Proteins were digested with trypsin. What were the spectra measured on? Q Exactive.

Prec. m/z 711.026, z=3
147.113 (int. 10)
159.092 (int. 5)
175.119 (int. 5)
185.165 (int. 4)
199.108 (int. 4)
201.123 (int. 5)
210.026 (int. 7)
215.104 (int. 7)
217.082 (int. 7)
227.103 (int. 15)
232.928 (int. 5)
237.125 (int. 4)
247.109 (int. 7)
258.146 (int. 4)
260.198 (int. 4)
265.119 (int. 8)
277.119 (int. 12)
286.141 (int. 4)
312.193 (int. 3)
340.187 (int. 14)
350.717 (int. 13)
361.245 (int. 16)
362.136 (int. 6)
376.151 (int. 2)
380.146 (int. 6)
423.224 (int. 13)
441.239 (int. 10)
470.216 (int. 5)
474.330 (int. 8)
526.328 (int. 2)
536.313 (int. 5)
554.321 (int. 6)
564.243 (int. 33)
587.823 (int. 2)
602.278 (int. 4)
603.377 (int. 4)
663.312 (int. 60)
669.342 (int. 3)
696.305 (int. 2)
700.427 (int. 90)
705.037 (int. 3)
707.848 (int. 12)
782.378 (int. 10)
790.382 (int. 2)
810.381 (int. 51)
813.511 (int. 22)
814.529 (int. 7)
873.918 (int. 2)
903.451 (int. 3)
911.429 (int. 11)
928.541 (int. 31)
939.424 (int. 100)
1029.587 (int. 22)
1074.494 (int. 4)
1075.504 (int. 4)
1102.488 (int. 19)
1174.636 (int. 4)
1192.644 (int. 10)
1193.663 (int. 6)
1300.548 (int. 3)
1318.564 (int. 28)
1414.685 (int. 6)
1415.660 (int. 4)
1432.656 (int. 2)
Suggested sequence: RYEDVFEYTDLPEITLK, 99%
Mods: none | Formula: C98H147N21O32 | Theoretical neutral mass: 2130.0521 Da | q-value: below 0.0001
Fragment ions:
147.113 (int. 10) (y1)
159.092 (int. 5) (none)
175.119 (int. 5) (none)
185.165 (int. 4) (none)
199.108 (int. 4) (internal-PE-CO)
201.123 (int. 5) (none)
210.026 (int. 7) (none)
215.104 (int. 7) (internal-DV)
217.082 (int. 7) (internal-TD)
227.103 (int. 15) (internal-PE)
232.928 (int. 5) (none)
237.125 (int. 4) (internal-YT-CO)
247.109 (int. 7) (internal-YT-H2O)
258.146 (int. 4) (none)
260.198 (int. 4) (y2)
265.119 (int. 8) (internal-YT)
277.119 (int. 12) (internal-FE)
286.141 (int. 4) (none)
312.193 (int. 3) (none)
340.187 (int. 14) (internal-LPE)
350.717 (int. 13) (y6++)
361.245 (int. 16) (y3)
362.136 (int. 6) (internal-YTD-H2O)
376.151 (int. 2) (none)
380.146 (int. 6) (internal-YTD)
423.224 (int. 13) (none)
441.239 (int. 10) (internal-PEIT)
470.216 (int. 5) (b7++)
474.330 (int. 8) (y4)
526.328 (int. 2) (none)
536.313 (int. 5) (none)
554.321 (int. 6) (internal-PEITL)
564.243 (int. 33) (b4)
587.823 (int. 2) (y10-H2O++)
602.278 (int. 4) (b9++)
603.377 (int. 4) (y5)
663.312 (int. 60) (b5)
669.342 (int. 3) (none)
696.305 (int. 2) (none)
700.427 (int. 90) (y6)
705.037 (int. 3) (none)
707.848 (int. 12) (none)
782.378 (int. 10) (none)
790.382 (int. 2) (none)
810.381 (int. 51) (b6)
813.511 (int. 22) (y7)
814.529 (int. 7) (none)
873.918 (int. 2) (none)
903.451 (int. 3) (none)
911.429 (int. 11) (a7)
928.541 (int. 31) (y8)
939.424 (int. 100) (b7)
1029.587 (int. 22) (y9)
1074.494 (int. 4) (a8)
1075.504 (int. 4) (a8 13C)
1102.488 (int. 19) (b8)
1174.636 (int. 4) (y10-H2O)
1192.644 (int. 10) (y10)
1193.663 (int. 6) (none)
1300.548 (int. 3) (b10-H2O)
1318.564 (int. 28) (b10)
1414.685 (int. 6) (none)
1415.660 (int. 4) (none)
1432.656 (int. 2) (none)